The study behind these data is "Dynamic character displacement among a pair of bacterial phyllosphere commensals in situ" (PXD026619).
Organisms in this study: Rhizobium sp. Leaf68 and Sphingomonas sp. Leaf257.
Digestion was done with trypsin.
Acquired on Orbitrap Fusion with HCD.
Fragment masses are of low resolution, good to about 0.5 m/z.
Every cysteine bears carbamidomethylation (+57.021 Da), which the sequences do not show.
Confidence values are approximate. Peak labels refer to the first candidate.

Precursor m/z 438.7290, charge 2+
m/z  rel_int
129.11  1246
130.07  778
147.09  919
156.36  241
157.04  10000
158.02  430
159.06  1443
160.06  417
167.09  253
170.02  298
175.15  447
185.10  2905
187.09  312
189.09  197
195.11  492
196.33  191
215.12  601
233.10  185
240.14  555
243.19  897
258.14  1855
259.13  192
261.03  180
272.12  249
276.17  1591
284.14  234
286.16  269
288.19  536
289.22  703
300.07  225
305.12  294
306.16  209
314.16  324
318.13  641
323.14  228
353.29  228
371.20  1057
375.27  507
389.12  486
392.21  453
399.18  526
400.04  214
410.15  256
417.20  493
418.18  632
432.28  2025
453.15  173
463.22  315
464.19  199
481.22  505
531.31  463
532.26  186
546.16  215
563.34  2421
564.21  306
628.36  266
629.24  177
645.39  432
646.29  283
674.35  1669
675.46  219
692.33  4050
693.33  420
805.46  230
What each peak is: 147.09 [y(1)+]; 276.17 [y(2)+]; 375.27 [y(3)+]; 432.28 [y(4)+]; 563.34 [y(5)+]; 692.33 [y(6)+]; 805.46 [y(7)+]; 185.10 [b(2)+]; 314.16 [b(3)+]; 129.11 [y(1)-H2O+]; 258.14 [y(2)-H2O+]; 674.35 [y(6)-H2O+]; 167.09 [b(2)-H2O+]; 157.04 [a(2)+]; 286.16 [a(3)+]; 417.20 [a(4)+]; 564.21 [y(5)+ isotope]; 675.46 [y(6)-H2O+ isotope]; 693.33 [y(6)+ isotope]
Sequence: ALEMGVEK (confidence 50%) / AIEMGVEK (confidence 50%)
Measured neutral mass: 875.443 Da